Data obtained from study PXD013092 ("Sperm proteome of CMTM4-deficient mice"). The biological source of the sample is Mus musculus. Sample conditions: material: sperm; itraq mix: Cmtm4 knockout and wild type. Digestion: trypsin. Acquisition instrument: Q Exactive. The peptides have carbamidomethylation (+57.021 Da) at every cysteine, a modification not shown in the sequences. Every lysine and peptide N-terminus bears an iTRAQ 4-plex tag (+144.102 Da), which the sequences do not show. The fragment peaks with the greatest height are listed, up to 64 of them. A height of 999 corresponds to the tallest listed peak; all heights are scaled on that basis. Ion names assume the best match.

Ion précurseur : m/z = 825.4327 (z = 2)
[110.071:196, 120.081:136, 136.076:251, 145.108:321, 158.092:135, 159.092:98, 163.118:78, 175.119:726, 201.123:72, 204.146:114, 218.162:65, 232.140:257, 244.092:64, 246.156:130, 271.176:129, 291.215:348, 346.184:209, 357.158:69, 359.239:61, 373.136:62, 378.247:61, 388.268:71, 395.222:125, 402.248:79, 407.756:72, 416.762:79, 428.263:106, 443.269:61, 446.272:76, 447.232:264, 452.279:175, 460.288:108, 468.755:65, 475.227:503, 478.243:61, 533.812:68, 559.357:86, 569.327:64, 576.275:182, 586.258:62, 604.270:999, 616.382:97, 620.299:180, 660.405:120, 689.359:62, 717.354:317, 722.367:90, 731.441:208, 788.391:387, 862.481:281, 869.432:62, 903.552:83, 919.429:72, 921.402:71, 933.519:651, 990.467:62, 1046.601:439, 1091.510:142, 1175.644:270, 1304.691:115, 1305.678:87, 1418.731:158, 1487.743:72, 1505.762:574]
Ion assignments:
* 145.108 = intact tag
* 158.092 = y_1-NH3
* 159.092 = immonium W
* 175.119 = y_1
* 218.162 = a_1
* 246.156 = b_1
* 428.263 = b_3-H2O
* 446.272 = b_3
* 559.357 = b_4
* 616.382 = b_5
* 620.299 = y_6
* 921.402 = y_8
* 1091.510 = y_10
Ranking:
1. TVTLGIWDTAGSER 0.99
PTMs: only the fixed ones; Monoisotopic mass: 1648.8542 Da; Share of listed intensity explained: 19%; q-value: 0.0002; Protein match: Ras-related protein Rab-24 (Rab24, P35290); Protein positions: 56-69; Organism: Mus musculus